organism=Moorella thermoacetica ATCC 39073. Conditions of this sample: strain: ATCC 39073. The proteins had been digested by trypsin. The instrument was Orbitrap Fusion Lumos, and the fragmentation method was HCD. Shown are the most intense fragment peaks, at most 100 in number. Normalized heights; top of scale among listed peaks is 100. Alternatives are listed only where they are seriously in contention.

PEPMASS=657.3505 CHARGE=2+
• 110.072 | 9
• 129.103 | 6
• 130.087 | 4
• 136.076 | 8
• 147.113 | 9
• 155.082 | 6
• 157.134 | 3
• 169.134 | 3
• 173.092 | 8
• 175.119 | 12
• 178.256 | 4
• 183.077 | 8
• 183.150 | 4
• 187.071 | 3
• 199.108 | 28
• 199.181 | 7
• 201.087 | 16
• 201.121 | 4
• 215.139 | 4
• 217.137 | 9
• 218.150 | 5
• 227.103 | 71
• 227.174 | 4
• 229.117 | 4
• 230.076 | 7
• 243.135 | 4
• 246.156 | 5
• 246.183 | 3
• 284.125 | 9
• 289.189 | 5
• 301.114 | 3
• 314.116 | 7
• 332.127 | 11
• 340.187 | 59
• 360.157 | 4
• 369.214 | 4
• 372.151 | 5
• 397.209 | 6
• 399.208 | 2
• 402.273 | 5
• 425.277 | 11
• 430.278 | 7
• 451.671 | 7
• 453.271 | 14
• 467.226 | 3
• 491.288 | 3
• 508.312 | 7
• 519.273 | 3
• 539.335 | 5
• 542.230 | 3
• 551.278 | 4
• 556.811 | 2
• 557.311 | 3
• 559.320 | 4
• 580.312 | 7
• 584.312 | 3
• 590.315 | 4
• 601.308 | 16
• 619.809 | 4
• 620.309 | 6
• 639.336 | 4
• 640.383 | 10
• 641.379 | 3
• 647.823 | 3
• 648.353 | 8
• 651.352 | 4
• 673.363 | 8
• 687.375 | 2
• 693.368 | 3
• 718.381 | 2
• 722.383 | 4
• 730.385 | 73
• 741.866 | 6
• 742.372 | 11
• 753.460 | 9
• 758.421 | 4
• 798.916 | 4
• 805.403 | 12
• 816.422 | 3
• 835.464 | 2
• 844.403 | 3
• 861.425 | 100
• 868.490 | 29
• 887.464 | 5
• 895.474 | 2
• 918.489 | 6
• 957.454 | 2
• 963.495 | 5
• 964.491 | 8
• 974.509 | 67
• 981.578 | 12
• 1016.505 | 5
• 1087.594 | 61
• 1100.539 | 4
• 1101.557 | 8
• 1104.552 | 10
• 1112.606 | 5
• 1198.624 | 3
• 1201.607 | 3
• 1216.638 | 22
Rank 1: PELLMGNEAIAR
Conf.: secure, 99%
Mods: none
Chemical formula: C56H96N16O18S
Theoretical neutral mass: 1312.6809 Da
Explained intensity: 59%
Backbone bonds with an ion: 10 of 11
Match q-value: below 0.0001
Neutral mass: 1312.686 Da
Stretches of unproven order: A9-I10
Peak assignments: 175.119 y1, 246.156 y2, 430.278 y4, 559.320 y5, 673.363 y6, 730.385 y7, 861.425 y8, 974.509 y9, 1087.594 y10, 1216.638 y11, 227.103 b2, 340.187 b3, 453.271 b4, 584.312 b5, 844.403 y8-NH3, 1198.624 y11-H2O, 199.108 a2, 425.277 a4, 173.092 int EA-CO, 183.077 int EA-H2O, 199.181 int LL-CO, 201.087 int EA, 215.139 int EL-CO, 227.174 int LL, 243.135 int EL, 301.114 int GNE, 372.151 int GNEA